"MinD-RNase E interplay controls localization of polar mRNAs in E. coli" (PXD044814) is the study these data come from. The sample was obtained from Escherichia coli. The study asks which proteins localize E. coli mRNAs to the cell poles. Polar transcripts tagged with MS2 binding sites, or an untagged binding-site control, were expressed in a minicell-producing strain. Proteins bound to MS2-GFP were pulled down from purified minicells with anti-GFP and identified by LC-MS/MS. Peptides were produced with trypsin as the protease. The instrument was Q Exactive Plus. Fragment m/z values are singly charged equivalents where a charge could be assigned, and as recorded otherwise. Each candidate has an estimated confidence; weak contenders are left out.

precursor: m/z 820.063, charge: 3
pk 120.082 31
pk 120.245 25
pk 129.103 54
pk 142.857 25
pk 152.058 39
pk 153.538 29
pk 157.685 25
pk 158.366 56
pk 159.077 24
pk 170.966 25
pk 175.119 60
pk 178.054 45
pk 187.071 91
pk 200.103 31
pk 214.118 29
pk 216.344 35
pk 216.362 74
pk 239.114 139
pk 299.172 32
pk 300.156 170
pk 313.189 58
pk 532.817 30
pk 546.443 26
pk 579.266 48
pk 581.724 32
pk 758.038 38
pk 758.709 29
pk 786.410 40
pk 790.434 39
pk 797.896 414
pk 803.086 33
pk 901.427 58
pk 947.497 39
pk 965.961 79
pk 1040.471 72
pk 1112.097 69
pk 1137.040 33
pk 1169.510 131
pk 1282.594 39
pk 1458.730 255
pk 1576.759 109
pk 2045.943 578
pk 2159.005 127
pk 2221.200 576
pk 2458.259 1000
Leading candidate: GEIIDEDDLPIKMTAHTPC(cam)FR
How sure: 0.90
Molecular formula: C106H168N28O35S2 | Calculated mass: 2457.1668 Da | Matched intensity: 32% | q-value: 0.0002 | From protein: Serine--tRNA ligase (serS, P0A8L3) | Organism: Escherichia coli | Order not fixed by the main ion series: G1-E2, P10-T17, P18-F20
Assignments:
y1 175.119
y4 579.266
y12 1458.730
y13++ 786.410
y15++ 901.427
y16++ 965.961
y17 2045.943
y18 2159.005
y19+++ 758.038
b2 187.071
b3 300.156
a2 159.077
immonium F 120.082